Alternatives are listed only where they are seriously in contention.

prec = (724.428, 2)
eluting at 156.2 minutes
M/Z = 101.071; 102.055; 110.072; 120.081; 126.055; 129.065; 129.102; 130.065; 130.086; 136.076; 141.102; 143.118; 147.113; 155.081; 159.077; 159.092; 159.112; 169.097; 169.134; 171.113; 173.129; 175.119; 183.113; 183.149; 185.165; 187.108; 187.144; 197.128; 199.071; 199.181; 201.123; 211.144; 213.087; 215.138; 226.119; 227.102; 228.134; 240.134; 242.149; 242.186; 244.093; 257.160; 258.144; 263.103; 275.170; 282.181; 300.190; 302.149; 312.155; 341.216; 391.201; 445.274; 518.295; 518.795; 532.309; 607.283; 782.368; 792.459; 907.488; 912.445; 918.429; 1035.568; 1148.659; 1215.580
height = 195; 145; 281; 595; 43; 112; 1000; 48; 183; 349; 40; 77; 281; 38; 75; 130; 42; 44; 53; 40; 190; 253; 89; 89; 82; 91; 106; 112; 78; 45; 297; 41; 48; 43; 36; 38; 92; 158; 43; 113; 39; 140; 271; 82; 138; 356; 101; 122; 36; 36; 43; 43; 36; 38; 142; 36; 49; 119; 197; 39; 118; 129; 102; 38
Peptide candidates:
- LSVLKDFLSGIQK | 99%
Chemical formula: C67H114N16O19
Theoretical neutral mass: 1446.8446 Da
Explained intensity: 56%
Backbone bonds with an ion: 9 of 12
Protein: Phosphatidylinositol 3,4,5-trisphosphate 5-phosphatase 2 (INPPL1, O15357)
Taxon: Homo sapiens
Precursor neutral mass: 1446.841 Da
Fragment matches: 101.071 is imm Q | 120.081 is imm F | 129.102 is y1-H2O | 130.086 is y1-NH3 | 147.113 is y1 | 173.129 is a2 | 183.113 is b2-H2O | 201.123 is b2 | 257.160 is y2-H2O | 258.144 is y2-NH3 | 275.170 is y2 | 282.181 is b3-H2O | 300.190 is b3 | 445.274 is y4 | 518.295 is y9(2+) | 518.795 is y9(2+) iso1 | 532.309 is y5 | 792.459 is y7 | 907.488 is y8 | 1035.568 is y9 | 1148.659 is y10

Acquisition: Source species: Homo sapiens. Sample details: strain: ZR-75-1; material: cultured breast cancer cells; health: breast carcinoma cell line; method: label-free LC-MS/MS, Q Exactive. The protease used was trypsin. The peptide ions were fragmented by HCD.